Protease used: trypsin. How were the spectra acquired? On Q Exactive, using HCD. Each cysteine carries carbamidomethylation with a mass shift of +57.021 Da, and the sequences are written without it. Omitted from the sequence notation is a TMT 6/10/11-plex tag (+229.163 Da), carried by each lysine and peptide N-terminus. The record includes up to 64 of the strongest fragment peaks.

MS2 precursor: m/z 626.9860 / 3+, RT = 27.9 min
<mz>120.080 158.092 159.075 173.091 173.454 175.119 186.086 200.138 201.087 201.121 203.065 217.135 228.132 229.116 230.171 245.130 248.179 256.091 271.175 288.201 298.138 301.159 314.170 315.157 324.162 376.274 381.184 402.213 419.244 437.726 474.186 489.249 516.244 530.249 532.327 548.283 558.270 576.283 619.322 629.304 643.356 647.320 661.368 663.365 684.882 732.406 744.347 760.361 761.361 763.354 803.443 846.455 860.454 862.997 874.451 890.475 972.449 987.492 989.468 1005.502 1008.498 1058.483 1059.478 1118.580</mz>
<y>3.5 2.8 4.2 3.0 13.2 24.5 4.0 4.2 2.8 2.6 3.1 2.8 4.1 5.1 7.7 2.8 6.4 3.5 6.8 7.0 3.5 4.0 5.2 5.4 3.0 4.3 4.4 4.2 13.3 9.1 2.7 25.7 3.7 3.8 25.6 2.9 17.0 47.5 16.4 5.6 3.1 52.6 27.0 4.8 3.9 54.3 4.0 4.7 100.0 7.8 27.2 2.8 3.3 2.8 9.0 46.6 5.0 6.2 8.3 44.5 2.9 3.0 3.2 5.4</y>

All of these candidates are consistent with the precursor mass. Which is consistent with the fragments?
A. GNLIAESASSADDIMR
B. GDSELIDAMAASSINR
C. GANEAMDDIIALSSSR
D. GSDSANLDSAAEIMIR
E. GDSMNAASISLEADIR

The answer is D.

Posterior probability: 99%
Peak identities:
y_1 175.119
y_2 288.201
y_3 419.244
y_4 532.327
y_5 661.368
y_6 732.406
y_7 803.443
y_8 890.475
y_9 1005.502
y_10 1118.580
b_3 489.249
b_4 576.283
b_5 647.320
b_6 761.361
b_7 874.451
b_8 989.468
y_1-NH3 158.092
y_2-NH3 271.175
y_3-NH3 402.213
y_5-H2O 643.356
y_9-H2O 987.492
b_4-H2O 558.270
b_5-H2O 629.304
b_8-NH3 972.449
b_9-H2O 1058.483
b_9-NH3 1059.478
a_4 548.283
a_5 619.322
a_7 846.455
int SA 159.075
int AE-CO 173.091
int AN 186.086
int NL-CO 200.138
int AE 201.087
int LD-CO 201.121
int SD 203.065
int IM-CO 217.135
int NL 228.132
int LD 229.116
int IM 245.130
int AEI 314.170
cleaved tag 230.171